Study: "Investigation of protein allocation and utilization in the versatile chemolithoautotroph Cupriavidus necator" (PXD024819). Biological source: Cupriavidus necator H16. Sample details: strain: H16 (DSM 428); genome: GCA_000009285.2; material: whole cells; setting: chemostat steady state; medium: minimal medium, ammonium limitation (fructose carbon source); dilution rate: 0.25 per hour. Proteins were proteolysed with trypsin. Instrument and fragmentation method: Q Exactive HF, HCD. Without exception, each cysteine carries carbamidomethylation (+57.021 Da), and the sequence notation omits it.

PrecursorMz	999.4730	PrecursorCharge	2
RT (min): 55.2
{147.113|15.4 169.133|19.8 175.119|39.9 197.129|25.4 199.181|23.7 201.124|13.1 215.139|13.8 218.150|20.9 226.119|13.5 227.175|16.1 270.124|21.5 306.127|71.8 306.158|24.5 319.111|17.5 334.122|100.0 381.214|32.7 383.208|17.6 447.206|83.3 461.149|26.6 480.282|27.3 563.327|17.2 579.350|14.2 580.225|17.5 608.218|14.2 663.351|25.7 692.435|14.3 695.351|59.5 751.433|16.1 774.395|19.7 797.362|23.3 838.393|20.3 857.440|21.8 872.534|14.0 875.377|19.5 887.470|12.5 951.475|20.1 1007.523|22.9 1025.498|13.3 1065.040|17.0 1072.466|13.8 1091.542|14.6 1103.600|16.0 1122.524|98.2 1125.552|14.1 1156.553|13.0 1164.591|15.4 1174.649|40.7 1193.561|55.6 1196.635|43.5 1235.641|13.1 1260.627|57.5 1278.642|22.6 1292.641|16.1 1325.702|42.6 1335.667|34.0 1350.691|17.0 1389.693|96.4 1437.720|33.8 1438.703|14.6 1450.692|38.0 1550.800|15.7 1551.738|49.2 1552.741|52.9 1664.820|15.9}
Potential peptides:
1. M[+15.9949]WITN[+0.9840]GPDCDVLVVYAK	0.98
Modifications: oxidation on M1 and deamidation on N5 | Elemental formula: C89H136N20O28S2 | Calculated mass: 1996.9274 Da | Matched intensity: 38% | Backbone bonds with an ion: 11 of 16 | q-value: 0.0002 | Precursor neutral mass: 1996.931 Da
Assignments: 147.113 y(1), 218.150 y(2), 381.214 y(3), 480.282 y(4), 579.350 y(5), 692.435 y(6), 1278.642 y(11), 1335.667 y(12), 1450.692 y(13), 1551.738 y(14), 1664.820 y(15), 334.122 b(2), 447.206 b(3), 201.124 y(2)-NH3, 1260.627 y(11)-H2O, 270.124 b(2)-CH4SO, 383.208 b(3)-CH4SO, 306.127 a(2), 1552.741 y(14) M+1